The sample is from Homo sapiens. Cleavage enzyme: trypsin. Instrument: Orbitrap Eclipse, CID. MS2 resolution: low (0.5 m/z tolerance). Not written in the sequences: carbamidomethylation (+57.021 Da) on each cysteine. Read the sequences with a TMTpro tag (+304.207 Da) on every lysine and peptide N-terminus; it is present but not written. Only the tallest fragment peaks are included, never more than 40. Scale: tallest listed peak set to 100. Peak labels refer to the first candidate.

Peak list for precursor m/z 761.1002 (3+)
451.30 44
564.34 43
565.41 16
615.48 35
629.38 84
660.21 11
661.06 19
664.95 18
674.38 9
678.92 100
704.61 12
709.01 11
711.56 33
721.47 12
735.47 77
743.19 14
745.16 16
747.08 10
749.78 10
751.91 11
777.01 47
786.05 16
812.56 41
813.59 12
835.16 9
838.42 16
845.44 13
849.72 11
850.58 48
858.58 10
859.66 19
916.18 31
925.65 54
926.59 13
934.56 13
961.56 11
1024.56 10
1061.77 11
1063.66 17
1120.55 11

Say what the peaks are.
451.30,y1
564.34,y2
711.56,y3
812.56,y4
925.65,y5
674.38,y9^2
934.56,b6
1063.66,b7
1120.55,b8
629.38,b9^2
678.92,b10^2
735.47,b11^2
786.05,b12^2
916.18,b14^2
777.01,b12-H2O^2
850.58,b13-H2O^2
859.66,b13^2 or y12-H2O^2
565.41,y2+i
813.59,y4+i
926.59,y5+i

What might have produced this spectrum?
GLASWDEGHVLTFLK
Reliability: 0.99

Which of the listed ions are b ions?
b6, b7, b8, b9, b10, b11, b12 and b14.

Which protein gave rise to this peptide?
Sulfhydryl oxidase 2 (QSOX2, Q6ZRP7), residues 545 to 559.